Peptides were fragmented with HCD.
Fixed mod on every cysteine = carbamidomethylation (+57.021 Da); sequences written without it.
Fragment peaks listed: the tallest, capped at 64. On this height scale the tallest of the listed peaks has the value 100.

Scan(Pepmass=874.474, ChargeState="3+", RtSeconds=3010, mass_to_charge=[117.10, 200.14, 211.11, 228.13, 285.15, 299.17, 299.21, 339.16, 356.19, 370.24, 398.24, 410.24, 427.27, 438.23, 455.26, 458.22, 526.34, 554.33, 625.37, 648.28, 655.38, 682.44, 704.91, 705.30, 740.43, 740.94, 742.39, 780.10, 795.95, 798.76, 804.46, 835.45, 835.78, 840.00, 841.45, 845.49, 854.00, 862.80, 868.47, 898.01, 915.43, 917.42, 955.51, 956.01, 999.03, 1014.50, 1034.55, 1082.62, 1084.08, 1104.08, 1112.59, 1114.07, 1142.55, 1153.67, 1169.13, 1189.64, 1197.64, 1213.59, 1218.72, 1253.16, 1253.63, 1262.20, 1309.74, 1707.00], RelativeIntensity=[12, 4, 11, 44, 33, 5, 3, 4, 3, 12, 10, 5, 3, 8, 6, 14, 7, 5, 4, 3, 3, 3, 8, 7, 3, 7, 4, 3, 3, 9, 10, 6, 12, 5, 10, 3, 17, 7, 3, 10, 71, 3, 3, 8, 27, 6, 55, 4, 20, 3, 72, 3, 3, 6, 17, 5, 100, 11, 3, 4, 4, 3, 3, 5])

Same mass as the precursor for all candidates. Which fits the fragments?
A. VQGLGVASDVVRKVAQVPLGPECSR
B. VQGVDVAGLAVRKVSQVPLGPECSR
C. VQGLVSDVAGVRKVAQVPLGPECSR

Option: A; peptide: VQGLGVASDVVRKVAQVPLGPECSR. b and y ions with a match: 28 for A, 14 for B and 20 for C.

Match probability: 0.99
Peak annotations: y(23)^2 1197.64, y(21)^2 1112.59, y(8) 915.43, y(19)^2 1034.55, b(2) 228.13, b(3) 285.15, y(18)^2 999.03, y(20)^2 1084.08, y(22)^2 1169.13, b(17)^2 854.00, y(8)^2 458.22, a(4) 370.24, b(2)-NH3 211.11, y(11) 1213.59, y(24)^3 841.45, b(4) 398.24, b(16)^2 804.46, y(16)^2 898.01, y(23)^3 798.76, b(5)-NH3 438.23, b(14)^2 704.91, a(6) 526.34, y(6) 705.30, b(5) 455.26, y(9) 1014.50, b(6) 554.33, b(17) 1707.00, QGL internal 299.17, a(2) 200.14, b(7) 625.37, y(24)-NH3^2 1253.16, y(10) 1142.55, precursor-H2O^3 868.47, y(5) 648.28, b(16)-NH3^2 795.95, a(5) 427.27, b(13)^2 655.38, y(21)-NH3^2 1104.08, b(17)-NH3^2 845.49, QGLG internal 356.19, b(13) 1309.74, y(17)^2 955.51, b(15)^2 740.43